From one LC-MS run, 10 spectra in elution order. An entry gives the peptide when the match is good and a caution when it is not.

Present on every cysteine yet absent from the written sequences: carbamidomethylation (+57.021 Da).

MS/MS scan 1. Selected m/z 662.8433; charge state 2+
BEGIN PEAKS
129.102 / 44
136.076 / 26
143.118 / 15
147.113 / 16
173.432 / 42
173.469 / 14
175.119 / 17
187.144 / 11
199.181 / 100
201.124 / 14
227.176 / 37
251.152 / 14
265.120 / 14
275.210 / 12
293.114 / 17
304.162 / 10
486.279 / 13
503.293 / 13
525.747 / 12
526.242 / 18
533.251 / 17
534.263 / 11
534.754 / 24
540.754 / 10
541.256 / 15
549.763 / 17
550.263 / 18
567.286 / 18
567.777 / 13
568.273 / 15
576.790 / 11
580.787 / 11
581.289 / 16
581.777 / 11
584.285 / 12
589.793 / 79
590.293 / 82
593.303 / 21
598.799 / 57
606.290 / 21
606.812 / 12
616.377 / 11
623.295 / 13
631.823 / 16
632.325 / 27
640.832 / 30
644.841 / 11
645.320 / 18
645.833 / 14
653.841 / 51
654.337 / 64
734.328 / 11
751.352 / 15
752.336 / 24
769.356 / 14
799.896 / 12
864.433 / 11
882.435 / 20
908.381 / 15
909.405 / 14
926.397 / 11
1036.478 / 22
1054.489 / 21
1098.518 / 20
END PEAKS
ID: IITDLDLNNKK with a calcium ion in place of two protons (+37.947 Da) (unlocalised) (0.45) or LITDLDLNNKK and a calcium ion in place of two protons (+37.947 Da), position not fixed by the fragments (0.45)
Peak assignments (best match): a2 at 199.181, b10++ 13C at 590.293, b10++ at 589.793, precursor-NH3++ at 654.337, precursor-H2O++ at 653.841, y1-H2O at 129.102, b2 at 227.176, y6-NH3 at 752.336, y10++ at 606.290, y9 at 1098.518, y7 at 882.435, y9++ 13C at 550.263, y9++ at 549.763, y1 at 147.113, b10-H2O++ 13C at 581.289, y9-NH3++ at 541.256, y6-H2O at 751.352, y6 at 769.356, y4 at 503.293, y2 at 275.210, y5 at 616.377, b10-H2O++ at 580.787, y7-H2O at 864.433, y9-H2O++ at 540.754

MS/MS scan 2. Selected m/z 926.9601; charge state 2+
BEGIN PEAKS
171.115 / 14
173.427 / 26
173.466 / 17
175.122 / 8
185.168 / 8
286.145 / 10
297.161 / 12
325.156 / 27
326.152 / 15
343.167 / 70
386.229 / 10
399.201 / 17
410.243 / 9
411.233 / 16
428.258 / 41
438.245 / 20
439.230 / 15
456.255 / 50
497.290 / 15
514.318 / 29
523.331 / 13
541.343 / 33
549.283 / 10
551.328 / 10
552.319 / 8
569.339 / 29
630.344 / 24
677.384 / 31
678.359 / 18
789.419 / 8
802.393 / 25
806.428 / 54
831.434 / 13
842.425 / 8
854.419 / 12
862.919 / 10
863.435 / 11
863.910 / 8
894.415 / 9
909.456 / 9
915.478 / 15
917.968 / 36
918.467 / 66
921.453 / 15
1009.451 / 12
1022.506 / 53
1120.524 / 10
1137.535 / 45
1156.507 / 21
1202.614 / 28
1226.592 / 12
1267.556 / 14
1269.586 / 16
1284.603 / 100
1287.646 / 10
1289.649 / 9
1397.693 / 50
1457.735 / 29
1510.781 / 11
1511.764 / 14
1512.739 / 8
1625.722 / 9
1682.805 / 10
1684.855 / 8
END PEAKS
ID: (+42.01)-KGDIIFDTDEYPNRK (0.90)
Modified residues: acetylation on the N-terminus; Share of listed intensity explained: 61%
Peak assignments: y10 at 1284.603, b3 at 343.167, precursor-NH3++ at 918.467, y6 at 806.428, y8 at 1022.506, y11 at 1397.693, b4 at 456.255, y9 at 1137.535, a4 at 428.258, precursor-H2O++ at 917.968, a5 at 541.343, y5 at 677.384, b5 at 569.339, y4 at 514.318, b3-H2O at 325.156, b4-H2O at 438.245, b4-NH3 at 439.230, y7 at 921.453, y4-NH3 at 497.290, b1 at 171.115, b7 at 831.434, y12 at 1510.781, int GDI at 286.145, b5-H2O at 551.328

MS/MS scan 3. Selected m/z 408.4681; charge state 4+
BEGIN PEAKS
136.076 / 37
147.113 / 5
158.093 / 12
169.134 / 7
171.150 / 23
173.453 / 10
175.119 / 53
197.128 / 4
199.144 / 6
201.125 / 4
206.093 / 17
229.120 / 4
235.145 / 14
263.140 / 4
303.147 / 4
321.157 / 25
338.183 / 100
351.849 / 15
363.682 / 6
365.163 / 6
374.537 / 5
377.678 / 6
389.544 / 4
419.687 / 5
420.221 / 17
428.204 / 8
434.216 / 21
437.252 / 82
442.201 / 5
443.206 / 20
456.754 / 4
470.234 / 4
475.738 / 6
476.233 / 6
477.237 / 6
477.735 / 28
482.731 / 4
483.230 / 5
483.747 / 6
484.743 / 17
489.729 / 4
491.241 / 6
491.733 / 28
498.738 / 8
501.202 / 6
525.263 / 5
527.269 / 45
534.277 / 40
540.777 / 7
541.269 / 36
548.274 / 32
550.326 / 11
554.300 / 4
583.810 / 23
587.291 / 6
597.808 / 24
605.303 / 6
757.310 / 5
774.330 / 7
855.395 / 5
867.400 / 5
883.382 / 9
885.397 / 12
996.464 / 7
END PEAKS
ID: VVEYVEKPVIVYR and a calcium ion in place of two protons (+37.947 Da), position not fixed by the fragments (0.90)
Peak assignments: y2 at 338.183, y3 at 437.252, y1 at 175.119, Imm-Y at 136.076, b9++ at 541.269, b8++ at 491.733, y2-NH3 at 321.157, b10++ at 597.808, a2 at 171.150, b7++ at 443.206, y3-NH3 at 420.221, int YV-CO at 235.145, y1-NH3 at 158.093, b7 at 885.397, int PV-CO at 169.134, b2 at 199.144, b7-H2O at 867.400, b6 at 757.310, b8-H2O++ 13C at 483.230, b8-H2O++ at 482.731, int VE at 229.120, int VE-CO at 201.125, int PV at 197.128, int YV at 263.140

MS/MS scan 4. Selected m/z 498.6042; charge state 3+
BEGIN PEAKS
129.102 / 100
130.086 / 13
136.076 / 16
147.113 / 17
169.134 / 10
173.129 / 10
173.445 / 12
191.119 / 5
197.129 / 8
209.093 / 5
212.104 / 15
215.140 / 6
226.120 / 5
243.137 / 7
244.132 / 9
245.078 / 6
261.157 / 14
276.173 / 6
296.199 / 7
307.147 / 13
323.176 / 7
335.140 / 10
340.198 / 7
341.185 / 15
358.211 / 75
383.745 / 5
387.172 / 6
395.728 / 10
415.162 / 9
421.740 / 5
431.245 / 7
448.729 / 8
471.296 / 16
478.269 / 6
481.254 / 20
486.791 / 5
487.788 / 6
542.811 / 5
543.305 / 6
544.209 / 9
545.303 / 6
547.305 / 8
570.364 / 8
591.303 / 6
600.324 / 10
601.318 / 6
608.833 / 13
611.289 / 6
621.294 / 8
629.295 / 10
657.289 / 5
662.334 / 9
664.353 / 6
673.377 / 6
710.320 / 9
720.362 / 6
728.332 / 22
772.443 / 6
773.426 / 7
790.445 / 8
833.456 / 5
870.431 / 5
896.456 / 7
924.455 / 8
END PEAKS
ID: FKDEIAPVVIPNK plus an aluminium ion in place of three protons (+23.958 Da), site not determined (0.90)
Peak assignments: y1-H2O at 129.102, y3 at 358.211, b6 at 728.332, y1 at 147.113, y4 at 471.296, y3-NH3 at 341.185, y2 at 261.157, y1-NH3 at 130.086, a5 at 629.295, b3 at 415.162, y2-NH3 at 244.132, b6-H2O at 710.320, b4 at 544.209, y5 at 570.364, b8 at 924.455, a8 at 896.456, y3-H2O at 340.198, int PVV at 296.199, y11-NH3++ at 601.318, b2 at 276.173, b5 at 657.289, y7++ at 383.745

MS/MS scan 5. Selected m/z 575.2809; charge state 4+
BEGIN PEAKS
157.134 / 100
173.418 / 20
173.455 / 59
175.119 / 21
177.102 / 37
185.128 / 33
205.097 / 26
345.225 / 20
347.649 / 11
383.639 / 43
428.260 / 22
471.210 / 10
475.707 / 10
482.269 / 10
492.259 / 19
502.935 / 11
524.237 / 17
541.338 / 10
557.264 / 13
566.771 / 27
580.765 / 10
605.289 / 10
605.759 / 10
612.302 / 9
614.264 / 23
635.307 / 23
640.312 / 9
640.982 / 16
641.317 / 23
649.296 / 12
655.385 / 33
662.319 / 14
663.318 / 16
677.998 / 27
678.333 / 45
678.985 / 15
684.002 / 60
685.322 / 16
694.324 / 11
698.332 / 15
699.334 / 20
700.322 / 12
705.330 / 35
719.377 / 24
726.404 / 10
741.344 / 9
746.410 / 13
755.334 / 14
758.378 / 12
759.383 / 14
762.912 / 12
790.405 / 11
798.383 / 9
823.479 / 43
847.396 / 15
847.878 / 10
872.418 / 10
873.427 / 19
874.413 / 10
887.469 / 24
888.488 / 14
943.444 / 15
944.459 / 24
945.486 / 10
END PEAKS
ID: AIEANNDLAPLHNPANLM(+15.99)GIR + a calcium ion in place of two protons (+37.947 Da) (site open) (0.40)
Peak assignments: a2 at 157.134, y8-CH4SO at 823.479, y19+++ at 705.330, b2 at 185.128, y6-CH4SO at 655.385, y6 at 719.377, y8 at 887.469, y4-CH4SO at 428.260, y1 at 175.119, y3 at 345.225, y4 at 492.259, b12++ at 649.296

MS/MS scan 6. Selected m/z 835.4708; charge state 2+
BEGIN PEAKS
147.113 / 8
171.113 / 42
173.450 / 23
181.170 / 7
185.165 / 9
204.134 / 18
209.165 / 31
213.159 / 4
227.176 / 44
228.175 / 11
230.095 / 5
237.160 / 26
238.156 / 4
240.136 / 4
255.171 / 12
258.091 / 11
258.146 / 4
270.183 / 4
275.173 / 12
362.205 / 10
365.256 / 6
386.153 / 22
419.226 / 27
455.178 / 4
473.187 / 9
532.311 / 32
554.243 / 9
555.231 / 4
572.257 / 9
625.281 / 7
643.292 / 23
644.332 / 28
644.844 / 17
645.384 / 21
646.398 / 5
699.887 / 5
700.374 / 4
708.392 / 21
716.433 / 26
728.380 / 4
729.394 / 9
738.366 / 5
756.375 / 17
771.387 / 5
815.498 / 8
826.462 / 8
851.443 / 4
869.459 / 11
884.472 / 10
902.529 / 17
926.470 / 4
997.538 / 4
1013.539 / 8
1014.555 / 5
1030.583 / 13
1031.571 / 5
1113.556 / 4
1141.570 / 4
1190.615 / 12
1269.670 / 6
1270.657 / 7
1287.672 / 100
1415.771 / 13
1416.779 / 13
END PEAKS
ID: (+42.01)-LVKPCQSVAILGSAGK (0.85)
Modified residues: acetylation on the N-terminus; Share of listed intensity explained: 69%
Peak assignments: y13 at 1287.672, a2 at 227.176, int VA at 171.113, y6 at 532.311, y13++ at 644.332, y5 at 419.226, b2-H2O at 237.160, y8 at 716.433, int PCQSVA at 643.292, int PCQ at 386.153, y7 at 645.384, y14++ at 708.392, y2 at 204.134, y10 at 902.529, y14 13C at 1416.779, y14 at 1415.771, y11 at 1030.583, y3 at 275.173, b2 at 255.171, y12 at 1190.615, int PC at 258.091, y4 at 362.205, precursor-H2O++ at 826.462, y1 at 147.113, y9 at 815.498, y13-NH3 at 1270.657, b3-H2O at 365.256, y13-H2O at 1269.670, int PC-CO at 230.095, y3-NH3 at 258.146

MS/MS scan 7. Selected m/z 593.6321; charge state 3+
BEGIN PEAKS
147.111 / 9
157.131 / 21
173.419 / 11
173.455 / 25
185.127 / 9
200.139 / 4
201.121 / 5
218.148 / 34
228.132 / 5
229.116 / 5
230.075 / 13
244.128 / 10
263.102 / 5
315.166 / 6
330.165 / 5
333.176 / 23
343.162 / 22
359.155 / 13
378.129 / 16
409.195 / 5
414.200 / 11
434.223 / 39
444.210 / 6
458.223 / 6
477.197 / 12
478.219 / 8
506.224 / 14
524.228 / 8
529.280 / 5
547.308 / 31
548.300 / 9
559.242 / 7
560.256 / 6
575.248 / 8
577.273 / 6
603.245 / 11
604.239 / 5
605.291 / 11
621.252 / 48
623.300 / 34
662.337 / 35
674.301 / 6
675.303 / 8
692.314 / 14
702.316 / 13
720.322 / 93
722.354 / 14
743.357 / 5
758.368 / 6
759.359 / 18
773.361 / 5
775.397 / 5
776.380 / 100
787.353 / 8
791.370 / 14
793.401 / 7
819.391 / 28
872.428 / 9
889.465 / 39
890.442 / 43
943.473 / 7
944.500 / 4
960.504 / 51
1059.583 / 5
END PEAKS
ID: N(+0.98)KDFDVVAINDLTDAK (0.95)
Modified residues: deamidation on N1; Share of listed intensity explained: 74%
Peak assignments: y7 at 776.380, b6 at 720.322, y9 at 960.504, b5 at 621.252, b8 at 890.442, y8 at 889.465, y4 at 434.223, y6 at 662.337, y2 at 218.148, y5 at 547.308, b7 at 819.391, y3 at 333.176, int IND at 343.162, y7-NH3 at 759.359, int DFD at 378.129, b4 at 506.224, b3 at 359.155, int ND at 230.075, b6-H2O at 702.316, int DFDV at 477.197, b5-H2O at 603.245, int AIND at 414.200, b2 at 244.128, y1 at 147.111, b8-H2O at 872.428, y9-NH3 at 943.473, y3-H2O at 315.166, y7-H2O at 758.368, int NDLT at 444.210, y10 at 1059.583, int DF at 263.102, y2-NH3 at 201.121, int DLT at 330.165, int DL at 229.116, y2-H2O at 200.139

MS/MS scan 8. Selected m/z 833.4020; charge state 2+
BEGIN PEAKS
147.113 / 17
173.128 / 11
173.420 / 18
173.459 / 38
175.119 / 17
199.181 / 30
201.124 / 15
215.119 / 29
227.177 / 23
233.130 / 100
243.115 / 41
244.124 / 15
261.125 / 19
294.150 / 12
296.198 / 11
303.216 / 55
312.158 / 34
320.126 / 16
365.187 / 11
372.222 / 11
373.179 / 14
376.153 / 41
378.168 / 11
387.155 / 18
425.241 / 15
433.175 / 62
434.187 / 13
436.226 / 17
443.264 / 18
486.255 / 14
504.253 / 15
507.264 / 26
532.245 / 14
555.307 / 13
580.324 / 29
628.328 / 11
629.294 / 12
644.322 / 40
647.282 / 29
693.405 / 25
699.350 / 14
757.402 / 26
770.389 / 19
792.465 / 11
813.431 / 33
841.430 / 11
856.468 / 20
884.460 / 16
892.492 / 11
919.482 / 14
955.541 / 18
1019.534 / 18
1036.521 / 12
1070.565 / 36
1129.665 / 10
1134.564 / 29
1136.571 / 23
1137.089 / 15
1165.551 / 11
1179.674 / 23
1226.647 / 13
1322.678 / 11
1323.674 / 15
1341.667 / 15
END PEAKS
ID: (+42.01)-AFDGVDYVIHAAAM(+15.99)K (0.90)
Modified residues: acetylation on the N-terminus and oxidation on M14; Share of listed intensity explained: 50%
Peak assignments: a2 at 233.130, b4 at 433.175, b3 at 376.153, b2-H2O at 243.115, y6 at 644.322, y10-CH4SO at 1070.565, y10 at 1134.564, y6-CH4SO at 580.324, b6 at 647.282, y7 at 757.402, y5 at 507.264, y7-CH4SO at 693.405, y8 at 856.468, b2 at 261.125, y5-CH4SO at 443.264, int DGVD at 387.155, y9-CH4SO at 955.541, y9 at 1019.534, y4 at 436.226, y1 at 147.113, int FDG at 320.126, b5 at 532.245, y2 at 294.150, y3 at 365.187, int VDY at 378.168

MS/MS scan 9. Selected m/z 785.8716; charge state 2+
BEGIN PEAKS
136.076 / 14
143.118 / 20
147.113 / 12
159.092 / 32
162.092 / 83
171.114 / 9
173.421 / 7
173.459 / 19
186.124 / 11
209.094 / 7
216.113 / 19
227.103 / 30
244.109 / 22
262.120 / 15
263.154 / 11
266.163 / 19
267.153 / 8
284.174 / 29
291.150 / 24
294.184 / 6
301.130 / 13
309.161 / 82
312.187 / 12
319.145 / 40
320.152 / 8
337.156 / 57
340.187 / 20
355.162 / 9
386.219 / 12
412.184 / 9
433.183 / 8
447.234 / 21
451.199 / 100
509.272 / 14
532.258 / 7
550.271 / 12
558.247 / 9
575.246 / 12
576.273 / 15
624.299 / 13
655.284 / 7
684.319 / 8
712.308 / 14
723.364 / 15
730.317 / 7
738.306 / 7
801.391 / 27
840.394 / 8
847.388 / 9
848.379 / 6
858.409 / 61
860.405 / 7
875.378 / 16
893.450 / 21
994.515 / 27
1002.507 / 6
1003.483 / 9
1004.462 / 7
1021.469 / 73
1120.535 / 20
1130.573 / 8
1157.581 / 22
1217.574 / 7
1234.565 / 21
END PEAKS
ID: (+42.01)-FFNVYGPQEYHK (0.80)
Peak assignments: b3 at 451.199, a1 at 162.092, a2 at 309.161, y8 at 1021.469, y7 at 858.409, b2 at 337.156, b2-H2O at 319.145, y2 at 284.174, y6 at 801.391, y10 at 1234.565, y3 at 447.234, y9 at 1120.535, y2-H2O at 266.163, y4 at 576.273, int FN at 262.120, Imm-Y at 136.076, int YH at 301.130, b4 at 550.271, y1 at 147.113, int GPQE at 412.184, int PQE at 355.162, y7-H2O at 840.394, b3-H2O at 433.183, y10-NH3 at 1217.574, y8-NH3 at 1004.462, b4-H2O at 532.258, int PQEYH at 655.284

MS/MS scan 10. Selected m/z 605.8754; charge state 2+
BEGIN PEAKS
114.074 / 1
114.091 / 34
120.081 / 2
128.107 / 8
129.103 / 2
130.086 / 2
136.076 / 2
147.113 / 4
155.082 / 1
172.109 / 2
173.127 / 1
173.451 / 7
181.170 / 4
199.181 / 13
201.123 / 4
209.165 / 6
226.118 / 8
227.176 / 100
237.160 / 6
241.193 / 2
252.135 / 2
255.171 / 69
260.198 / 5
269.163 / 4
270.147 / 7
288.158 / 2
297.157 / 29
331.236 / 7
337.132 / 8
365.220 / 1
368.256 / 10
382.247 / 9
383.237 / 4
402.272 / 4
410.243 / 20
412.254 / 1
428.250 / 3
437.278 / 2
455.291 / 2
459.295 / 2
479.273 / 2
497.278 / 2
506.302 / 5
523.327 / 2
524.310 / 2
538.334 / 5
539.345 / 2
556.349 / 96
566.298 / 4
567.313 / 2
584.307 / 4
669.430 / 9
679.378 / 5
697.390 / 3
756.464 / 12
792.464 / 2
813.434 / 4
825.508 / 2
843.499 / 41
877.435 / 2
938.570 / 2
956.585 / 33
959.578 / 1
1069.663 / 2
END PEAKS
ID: (+42.01)-VLLSSIPGAAIK (0.85)
Modified residues: acetylation on the N-terminus; Share of listed intensity explained: 80%
Peak assignments: a2 at 227.176, y6 at 556.349, b2 at 255.171, y9 at 843.499, a1 at 114.091, y10 at 956.585, int PGAA at 297.157, int PGAAI at 410.243, y8 at 756.464, b3 at 368.256, y7 at 669.430, int PGA at 226.118, y3 at 331.236, int LSS-H2O at 270.147, b2-H2O at 237.160, y2 at 260.198, y1 at 147.113, y4 at 402.272, int LS at 201.123, b5-H2O at 524.310, y5 at 459.295, y1-H2O at 129.103, b4-H2O at 437.278, y11 at 1069.663, b4 at 455.291, y10-H2O at 938.570, int LSS at 288.158, y1-NH3 at 130.086, int PG at 155.082, int LS-CO at 173.127

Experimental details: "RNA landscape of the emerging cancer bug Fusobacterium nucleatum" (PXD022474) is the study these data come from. The sample analysed here came from Fusobacterium nucleatum subsp. nucleatum ATCC 23726. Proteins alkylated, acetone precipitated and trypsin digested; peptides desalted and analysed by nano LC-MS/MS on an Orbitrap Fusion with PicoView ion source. Sample details: strain: ATCC 23726. The protease used was trypsin. MS2 spectra: HCD, acquired on Orbitrap Fusion.